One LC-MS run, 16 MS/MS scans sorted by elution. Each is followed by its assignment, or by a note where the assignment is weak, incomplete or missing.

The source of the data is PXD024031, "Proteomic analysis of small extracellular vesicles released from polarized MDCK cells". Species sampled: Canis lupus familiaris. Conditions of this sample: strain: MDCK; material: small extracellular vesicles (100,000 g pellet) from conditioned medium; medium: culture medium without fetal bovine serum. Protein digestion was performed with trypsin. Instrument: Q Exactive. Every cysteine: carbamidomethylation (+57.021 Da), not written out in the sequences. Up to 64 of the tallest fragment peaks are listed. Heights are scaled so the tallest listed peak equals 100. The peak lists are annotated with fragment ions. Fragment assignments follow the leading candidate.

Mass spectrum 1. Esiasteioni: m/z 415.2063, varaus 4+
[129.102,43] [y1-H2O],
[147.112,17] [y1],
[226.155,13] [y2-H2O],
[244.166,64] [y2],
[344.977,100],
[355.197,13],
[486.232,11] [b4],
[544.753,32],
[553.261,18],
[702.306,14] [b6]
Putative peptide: AREETDKEEQPTPK
Confidence: 90%
Modifications: none
Precursor error: +0.4 ppm
Matched intensity: 50%
Precursor neutral mass: 1656.796 Da

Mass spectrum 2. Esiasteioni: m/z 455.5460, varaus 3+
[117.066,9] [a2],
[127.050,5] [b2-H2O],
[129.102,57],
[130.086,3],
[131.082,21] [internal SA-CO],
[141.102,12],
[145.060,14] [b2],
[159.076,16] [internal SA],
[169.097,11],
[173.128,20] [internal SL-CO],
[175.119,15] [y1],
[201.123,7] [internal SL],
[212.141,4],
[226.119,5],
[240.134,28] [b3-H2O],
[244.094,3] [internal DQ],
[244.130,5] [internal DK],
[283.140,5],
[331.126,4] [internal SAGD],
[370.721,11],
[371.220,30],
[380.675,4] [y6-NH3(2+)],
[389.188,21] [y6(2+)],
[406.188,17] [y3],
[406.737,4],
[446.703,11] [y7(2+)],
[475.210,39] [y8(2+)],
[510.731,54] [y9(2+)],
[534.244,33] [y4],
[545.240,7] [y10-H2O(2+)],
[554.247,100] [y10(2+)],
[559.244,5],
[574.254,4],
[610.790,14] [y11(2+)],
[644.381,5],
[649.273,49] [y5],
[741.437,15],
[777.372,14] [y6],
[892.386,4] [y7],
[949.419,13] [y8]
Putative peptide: GSLSAGDKDQACR
Confidence: 99%
Modifications: only the fixed ones
Precursor error: +0.8 ppm
Matched intensity: 75%
Precursor neutral mass: 1363.616 Da

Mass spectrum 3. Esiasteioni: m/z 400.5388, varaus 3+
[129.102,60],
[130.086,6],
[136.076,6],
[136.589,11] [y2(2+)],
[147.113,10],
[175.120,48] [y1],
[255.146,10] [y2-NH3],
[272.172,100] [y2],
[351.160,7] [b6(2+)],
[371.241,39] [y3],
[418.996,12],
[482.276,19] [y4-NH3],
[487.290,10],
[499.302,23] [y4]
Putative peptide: VKDENDQVPR
Confidence: 90%
Modifications: none
Precursor error: +0.3 ppm
Matched intensity: 71%
Precursor neutral mass: 1198.595 Da

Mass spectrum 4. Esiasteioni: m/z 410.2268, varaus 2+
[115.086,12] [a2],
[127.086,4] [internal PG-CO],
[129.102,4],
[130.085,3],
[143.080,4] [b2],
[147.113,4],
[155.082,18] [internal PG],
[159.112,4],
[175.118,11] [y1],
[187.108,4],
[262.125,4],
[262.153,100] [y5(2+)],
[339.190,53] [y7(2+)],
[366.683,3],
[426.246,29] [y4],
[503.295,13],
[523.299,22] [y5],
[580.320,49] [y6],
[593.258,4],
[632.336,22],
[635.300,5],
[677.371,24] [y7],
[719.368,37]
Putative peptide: AAPGPPGPR
Confidence: 99%
Modifications: none
Precursor error: -1.0 ppm
Matched intensity: 75%
Precursor neutral mass: 818.439 Da

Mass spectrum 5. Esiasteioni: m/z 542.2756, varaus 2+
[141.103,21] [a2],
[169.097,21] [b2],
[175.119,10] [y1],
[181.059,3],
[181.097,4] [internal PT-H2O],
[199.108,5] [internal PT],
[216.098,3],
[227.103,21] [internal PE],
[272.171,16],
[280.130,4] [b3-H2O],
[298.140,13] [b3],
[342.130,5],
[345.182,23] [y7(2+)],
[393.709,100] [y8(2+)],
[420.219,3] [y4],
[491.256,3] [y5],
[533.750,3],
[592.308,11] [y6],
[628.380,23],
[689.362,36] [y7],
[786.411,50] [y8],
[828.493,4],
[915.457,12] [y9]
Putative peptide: APEPPTAASSR
Confidence: 99%
Modifications: none
Precursor error: +0.9 ppm
Matched intensity: 86%
Precursor neutral mass: 1082.537 Da

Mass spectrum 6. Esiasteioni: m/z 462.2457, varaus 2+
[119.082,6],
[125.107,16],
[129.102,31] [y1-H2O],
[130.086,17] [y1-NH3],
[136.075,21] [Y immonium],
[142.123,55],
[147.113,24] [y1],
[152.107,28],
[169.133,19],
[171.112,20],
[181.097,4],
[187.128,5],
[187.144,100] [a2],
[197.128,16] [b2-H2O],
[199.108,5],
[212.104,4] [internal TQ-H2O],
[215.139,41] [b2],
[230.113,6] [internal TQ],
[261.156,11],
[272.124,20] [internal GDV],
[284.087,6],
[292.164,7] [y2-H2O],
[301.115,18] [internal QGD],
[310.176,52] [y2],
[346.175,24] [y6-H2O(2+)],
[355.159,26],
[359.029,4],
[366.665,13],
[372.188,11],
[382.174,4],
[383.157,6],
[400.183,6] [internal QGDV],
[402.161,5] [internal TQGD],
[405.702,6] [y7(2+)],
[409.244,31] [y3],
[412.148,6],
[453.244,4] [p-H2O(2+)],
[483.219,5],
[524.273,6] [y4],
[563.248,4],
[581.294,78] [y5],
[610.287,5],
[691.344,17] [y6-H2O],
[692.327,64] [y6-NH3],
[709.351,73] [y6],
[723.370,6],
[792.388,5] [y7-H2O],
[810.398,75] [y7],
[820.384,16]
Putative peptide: LTQGDVYK
Confidence: 99%
Modifications: none
Precursor error: +0.9 ppm
Matched intensity: 73%
Precursor neutral mass: 922.477 Da

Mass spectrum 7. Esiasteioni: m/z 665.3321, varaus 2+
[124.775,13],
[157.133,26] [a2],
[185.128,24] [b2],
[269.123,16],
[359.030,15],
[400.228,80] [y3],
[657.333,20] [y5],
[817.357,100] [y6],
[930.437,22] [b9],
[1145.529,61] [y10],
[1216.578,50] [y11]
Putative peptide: IAGGTLCQEPQR
Confidence: 90%
Modifications: only the fixed ones
Precursor error: -0.8 ppm
Matched intensity: 90%
Precursor neutral mass: 1328.650 Da

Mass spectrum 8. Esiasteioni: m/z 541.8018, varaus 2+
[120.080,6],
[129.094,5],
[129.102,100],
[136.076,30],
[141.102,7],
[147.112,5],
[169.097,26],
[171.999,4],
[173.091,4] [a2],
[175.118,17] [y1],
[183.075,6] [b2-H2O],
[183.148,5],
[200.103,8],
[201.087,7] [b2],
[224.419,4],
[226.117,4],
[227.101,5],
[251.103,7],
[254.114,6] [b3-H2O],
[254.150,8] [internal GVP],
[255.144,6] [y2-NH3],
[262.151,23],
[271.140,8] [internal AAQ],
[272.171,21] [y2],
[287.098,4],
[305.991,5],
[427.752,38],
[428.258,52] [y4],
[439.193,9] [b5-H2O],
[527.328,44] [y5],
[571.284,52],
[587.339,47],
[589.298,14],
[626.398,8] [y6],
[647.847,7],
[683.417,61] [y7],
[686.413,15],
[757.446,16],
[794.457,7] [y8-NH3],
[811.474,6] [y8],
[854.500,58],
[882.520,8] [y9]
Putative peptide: EAAQGVVGVPR
Confidence: 99%
Modifications: none
Precursor error: +1.0 ppm
Matched intensity: 36%
Precursor neutral mass: 1081.589 Da

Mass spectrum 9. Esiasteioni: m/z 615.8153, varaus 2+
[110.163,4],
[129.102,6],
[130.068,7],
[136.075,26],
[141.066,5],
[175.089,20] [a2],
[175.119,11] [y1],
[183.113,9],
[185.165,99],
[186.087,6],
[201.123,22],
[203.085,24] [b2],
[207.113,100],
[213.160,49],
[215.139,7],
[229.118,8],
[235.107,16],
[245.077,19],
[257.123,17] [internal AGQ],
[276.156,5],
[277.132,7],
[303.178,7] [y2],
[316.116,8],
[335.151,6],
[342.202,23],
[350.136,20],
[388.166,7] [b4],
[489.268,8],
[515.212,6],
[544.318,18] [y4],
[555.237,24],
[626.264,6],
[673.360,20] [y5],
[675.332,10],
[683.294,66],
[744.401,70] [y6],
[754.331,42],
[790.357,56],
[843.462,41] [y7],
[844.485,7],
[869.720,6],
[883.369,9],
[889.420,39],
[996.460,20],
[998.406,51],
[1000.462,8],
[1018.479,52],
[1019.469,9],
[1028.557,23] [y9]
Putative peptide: MAGQVAEQLQR
Confidence: 99%
Modifications: none
Precursor error: -2.1 ppm
Matched intensity: 23%
Precursor neutral mass: 1229.616 Da
Probable second peptide in the scan: SFDEAGAGYCR/2 at m/z 616.75, with b2 = 235.107; y2 = 335.151; b3 = 350.136; y4 = 555.237; y6 = 683.294; y7 = 754.331; y8 = 883.369; y9 = 998.406

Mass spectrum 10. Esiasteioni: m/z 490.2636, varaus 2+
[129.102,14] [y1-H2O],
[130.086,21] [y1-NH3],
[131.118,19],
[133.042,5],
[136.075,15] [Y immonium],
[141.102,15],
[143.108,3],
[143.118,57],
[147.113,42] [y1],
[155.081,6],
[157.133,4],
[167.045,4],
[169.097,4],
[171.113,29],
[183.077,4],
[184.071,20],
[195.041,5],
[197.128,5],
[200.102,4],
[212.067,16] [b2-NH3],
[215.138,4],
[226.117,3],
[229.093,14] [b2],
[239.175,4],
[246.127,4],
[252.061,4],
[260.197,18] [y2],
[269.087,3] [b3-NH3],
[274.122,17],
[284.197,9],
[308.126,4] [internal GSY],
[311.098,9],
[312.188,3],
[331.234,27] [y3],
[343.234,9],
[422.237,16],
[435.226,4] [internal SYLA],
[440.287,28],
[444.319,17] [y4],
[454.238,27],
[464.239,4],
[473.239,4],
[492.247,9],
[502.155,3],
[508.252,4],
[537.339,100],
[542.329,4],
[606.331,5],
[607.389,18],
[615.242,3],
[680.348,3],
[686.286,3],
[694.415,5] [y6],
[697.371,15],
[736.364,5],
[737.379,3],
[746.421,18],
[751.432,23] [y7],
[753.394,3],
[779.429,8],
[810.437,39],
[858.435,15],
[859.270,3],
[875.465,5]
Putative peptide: NNGSYLAIK
Confidence: 99%
Modifications: none
Precursor error: -0.8 ppm
Matched intensity: 27%
Precursor neutral mass: 978.513 Da
Probable second peptide in the scan: AVLCPPPVK/2 at m/z 490.78, with b2 = 171.113; b3 = 284.197; y3 = 343.234; y4 = 440.287; y5 = 537.339; y6 = 697.371

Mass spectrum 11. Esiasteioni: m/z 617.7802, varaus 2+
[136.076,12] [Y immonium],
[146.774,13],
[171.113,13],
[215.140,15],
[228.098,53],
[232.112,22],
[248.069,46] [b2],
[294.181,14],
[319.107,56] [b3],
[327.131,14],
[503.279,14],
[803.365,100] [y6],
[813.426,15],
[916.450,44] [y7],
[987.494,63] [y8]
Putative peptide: SCAINYTSYR
Confidence: 90%
Modifications: only the fixed ones
Precursor error: +0.8 ppm
Matched intensity: 65%
Precursor neutral mass: 1233.546 Da

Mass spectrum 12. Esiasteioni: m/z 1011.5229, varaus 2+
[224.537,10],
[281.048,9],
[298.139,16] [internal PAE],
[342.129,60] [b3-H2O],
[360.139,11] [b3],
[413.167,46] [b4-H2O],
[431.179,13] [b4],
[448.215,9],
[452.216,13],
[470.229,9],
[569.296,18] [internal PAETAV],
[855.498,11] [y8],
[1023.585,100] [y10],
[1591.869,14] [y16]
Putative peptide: (+42.01)-SETAPAETAVPAPVEKSPAK
Confidence: 60%
Precursor neutral mass: 2021.031 Da

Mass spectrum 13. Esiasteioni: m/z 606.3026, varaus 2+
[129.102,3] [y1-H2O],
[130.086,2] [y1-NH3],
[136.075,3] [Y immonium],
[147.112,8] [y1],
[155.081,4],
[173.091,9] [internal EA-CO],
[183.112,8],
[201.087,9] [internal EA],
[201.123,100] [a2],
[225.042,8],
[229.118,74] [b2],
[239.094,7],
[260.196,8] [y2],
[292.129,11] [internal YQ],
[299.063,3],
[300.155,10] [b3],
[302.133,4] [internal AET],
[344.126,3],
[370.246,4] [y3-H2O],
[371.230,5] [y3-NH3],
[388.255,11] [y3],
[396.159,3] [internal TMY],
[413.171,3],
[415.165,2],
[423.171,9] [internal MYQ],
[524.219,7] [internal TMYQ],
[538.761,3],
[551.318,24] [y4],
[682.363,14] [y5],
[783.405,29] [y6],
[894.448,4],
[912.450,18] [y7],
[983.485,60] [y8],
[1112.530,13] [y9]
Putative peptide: VEAETMYQIK
Confidence: 99%
Modifications: none
Precursor error: +0.2 ppm
Matched intensity: 90%
Precursor neutral mass: 1210.591 Da

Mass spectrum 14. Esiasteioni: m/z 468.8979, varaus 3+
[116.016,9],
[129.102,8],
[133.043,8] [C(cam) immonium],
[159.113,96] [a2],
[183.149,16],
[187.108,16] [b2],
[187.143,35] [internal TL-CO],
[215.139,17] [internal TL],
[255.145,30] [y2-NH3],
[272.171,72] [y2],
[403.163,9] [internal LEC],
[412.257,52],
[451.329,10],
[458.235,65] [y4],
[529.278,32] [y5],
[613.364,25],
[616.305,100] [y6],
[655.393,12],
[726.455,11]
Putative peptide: SVTLECVSAGEPR
Confidence: 90%
Modifications: only the fixed ones
Precursor error: +0.3 ppm
Matched intensity: 77%
Precursor neutral mass: 1403.672 Da

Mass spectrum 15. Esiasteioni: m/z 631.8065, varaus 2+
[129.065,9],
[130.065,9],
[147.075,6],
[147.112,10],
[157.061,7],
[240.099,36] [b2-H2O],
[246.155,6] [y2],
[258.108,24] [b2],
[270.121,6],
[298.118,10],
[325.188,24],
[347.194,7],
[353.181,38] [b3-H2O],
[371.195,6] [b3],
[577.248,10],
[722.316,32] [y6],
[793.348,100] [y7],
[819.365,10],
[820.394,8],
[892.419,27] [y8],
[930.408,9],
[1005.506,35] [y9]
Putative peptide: EQLVASMEEAR
Confidence: 99%
Modifications: none
Precursor error: +0.9 ppm
Matched intensity: 71%
Precursor neutral mass: 1261.598 Da

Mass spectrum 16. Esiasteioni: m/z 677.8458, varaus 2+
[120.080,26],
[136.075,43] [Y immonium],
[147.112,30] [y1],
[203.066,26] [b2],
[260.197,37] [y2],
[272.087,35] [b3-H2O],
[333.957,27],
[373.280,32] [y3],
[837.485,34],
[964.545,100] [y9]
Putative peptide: DSSTGANSYVIIK
Confidence: 90%
Modifications: none
Precursor error: -0.4 ppm
Matched intensity: 77%
Precursor neutral mass: 1353.677 Da